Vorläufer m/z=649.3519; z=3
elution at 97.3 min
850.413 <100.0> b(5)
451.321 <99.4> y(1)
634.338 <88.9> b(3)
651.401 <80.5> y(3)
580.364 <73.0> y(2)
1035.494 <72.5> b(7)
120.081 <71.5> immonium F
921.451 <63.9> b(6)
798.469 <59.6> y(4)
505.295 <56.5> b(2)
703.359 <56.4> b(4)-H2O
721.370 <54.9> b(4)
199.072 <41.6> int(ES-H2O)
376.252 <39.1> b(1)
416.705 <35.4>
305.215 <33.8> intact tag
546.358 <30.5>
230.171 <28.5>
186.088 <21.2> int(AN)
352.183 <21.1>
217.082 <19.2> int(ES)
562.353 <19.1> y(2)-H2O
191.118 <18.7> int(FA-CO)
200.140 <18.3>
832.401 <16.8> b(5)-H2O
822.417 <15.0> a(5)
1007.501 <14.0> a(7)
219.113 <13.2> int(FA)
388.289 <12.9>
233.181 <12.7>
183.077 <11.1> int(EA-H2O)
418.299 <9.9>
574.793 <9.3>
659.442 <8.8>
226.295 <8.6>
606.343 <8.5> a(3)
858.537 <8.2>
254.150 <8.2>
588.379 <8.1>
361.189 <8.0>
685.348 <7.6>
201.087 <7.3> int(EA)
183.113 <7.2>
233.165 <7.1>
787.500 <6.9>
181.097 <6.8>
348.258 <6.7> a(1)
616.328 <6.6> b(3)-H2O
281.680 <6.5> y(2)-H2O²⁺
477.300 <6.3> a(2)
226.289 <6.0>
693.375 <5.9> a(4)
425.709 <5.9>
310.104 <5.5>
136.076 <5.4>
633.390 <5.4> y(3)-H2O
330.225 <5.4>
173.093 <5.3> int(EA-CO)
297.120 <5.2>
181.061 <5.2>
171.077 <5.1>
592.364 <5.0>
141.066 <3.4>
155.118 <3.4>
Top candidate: (+304.21)-AEESEANIFAEK(+304.21), 99%
Modified residues: a TMTpro tag on the N-terminus and a TMTpro tag on K12 | Mass error: +2.5 ppm | Intensity explained: 79% | Order taken from the database: none

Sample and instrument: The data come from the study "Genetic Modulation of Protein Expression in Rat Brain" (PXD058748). This one is from Rattus norvegicus. Sample conditions: material: whole brain. The digest was prepared with trypsin. Acquired on Orbitrap Fusion with HCD.